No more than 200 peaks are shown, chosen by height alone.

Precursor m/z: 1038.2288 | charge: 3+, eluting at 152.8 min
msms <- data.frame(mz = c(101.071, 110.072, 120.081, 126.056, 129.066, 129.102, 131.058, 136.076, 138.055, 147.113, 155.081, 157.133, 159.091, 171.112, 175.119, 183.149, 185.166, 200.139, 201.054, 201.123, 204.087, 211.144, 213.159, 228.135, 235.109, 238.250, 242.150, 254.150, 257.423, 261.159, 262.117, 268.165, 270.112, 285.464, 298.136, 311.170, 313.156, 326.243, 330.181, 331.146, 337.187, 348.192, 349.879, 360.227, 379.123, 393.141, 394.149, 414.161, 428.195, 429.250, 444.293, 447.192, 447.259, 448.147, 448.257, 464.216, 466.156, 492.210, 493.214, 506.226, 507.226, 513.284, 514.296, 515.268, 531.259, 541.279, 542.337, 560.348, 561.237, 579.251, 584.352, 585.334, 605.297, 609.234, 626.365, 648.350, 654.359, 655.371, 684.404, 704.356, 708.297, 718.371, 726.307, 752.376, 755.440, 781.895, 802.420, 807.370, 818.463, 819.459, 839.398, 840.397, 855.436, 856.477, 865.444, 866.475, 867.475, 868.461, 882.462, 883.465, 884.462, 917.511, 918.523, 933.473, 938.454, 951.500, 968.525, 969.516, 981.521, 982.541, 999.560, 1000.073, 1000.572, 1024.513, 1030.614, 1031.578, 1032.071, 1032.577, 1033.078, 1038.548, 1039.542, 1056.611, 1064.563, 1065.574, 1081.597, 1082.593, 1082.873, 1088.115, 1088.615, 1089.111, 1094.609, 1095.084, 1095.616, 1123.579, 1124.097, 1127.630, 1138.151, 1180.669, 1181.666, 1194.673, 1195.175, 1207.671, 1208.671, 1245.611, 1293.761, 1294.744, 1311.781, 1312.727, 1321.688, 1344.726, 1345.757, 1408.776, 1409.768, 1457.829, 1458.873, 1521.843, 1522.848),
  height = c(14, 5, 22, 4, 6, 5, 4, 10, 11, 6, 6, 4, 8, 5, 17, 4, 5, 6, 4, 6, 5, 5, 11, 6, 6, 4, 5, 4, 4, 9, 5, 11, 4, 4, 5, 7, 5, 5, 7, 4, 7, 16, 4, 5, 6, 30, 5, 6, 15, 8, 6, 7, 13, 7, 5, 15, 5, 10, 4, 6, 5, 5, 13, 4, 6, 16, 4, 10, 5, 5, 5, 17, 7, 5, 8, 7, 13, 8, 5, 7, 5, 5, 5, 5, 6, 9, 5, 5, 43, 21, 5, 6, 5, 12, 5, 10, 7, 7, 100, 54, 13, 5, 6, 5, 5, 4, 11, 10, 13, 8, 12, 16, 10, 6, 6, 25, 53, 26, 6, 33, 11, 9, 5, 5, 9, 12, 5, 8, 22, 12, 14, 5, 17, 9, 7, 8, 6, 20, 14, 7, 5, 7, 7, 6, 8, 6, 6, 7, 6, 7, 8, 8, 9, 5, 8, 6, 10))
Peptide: LC(triox)QVSFLVLPGLC(cam)ILSNILVPHGM(ox)GVLR (confidence 0.35) or anything else (confidence 0.65)
Observed mass: 3111.665 Da
Annotation:
y8 882.462
y8 isotope 883.465
y19(2+) isotope 1032.071
y8-CH4SO 818.463
b3 393.141
y19(2+) 2nd isotope 1032.577
y19(2+) 1031.578
imm. F 120.081
y8-CH4SO isotope 819.459
y10 isotope 1095.616
y1 175.119
int(SFL) 348.192
int(PGLC(cam)I) 541.279
a4 464.216
int(PGLC(cam)) 428.195
y10 1094.609
imm. Q 101.071
y8 2nd isotope 884.462
int(VSFL) 447.259
y9 981.521
int(LPG) 268.165
b4 492.210
y14 isotope 1522.848
y13 isotope 1409.768
y13 1408.776
y20(2+) 1088.115
int(SFL-H2O) 330.181
y6 648.350
y10-CH4SO 1030.614
y14 1521.843
y19(2+) 3rd isotope 1033.078
y4 444.293
int(FLV) 360.227
y8-NH3 865.444
b5 579.251
int(LVL) 326.243
b8 938.454
b6-H2O 708.297
b5-H2O 561.237
b6 726.307
imm. H 110.072
b7 839.398
y6-CH4SO 584.352
b4 isotope 493.214
int(GLC(cam)) 331.146

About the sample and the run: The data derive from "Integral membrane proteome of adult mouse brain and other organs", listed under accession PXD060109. Organism: Mus musculus. Experimental condition: genotype: wild type; material: kidney; extract: integral membrane fraction (carbonate-extracted); time: adult. The digestion used trypsin.